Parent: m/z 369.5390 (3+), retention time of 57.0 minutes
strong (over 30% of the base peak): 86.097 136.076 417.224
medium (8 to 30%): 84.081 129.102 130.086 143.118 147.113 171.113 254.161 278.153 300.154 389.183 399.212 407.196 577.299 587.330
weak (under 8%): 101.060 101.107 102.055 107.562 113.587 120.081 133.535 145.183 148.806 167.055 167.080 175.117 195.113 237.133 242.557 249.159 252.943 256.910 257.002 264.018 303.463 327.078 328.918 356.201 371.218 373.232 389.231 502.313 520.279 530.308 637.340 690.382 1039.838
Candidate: RPYLGIEMK - 99%
Mods: none; Elemental formula: C50H83N13O13S; Theoretical neutral mass: 1105.5954 Da; Precursor error: -0.2 ppm; Backbone bonds with an ion: 7 of 8; From protein: Membrane serine protease Do (BATR1942_18270, A0ABN3ZEK9); Location: 292-300; Order not shown by the fragments: R1-P2
Peak annotations: 84.081 K-NH3 immonium, 86.097 L/I immonium, 101.107 K immonium, 102.055 E immonium, 129.102 y1-H2O, 130.086 y1-NH3, 136.076 Y immonium, 143.118 internal-LG-CO, 147.113 y1, 171.113 internal-LG, 237.133 b2-NH3, 254.161 b2, 278.153 y2, 300.154 internal-GIE, 389.183 y3-H2O, 389.231 a3, 399.212 b3-H2O, 407.196 y3, 417.224 b3, 502.313 a4, 520.279 y4, 530.308 b4, 577.299 y5, 587.330 b5, 690.382 y6

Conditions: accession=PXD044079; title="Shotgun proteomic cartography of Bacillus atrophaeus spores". The sample material stems from Bacillus atrophaeus ATCC 9372. Sample conditions: strain: ATCC 9372; material: spores; extract: SDS-PAGE single band, trypsin digest. Protease: trypsin. Mass spectrometer used: Q Exactive HF.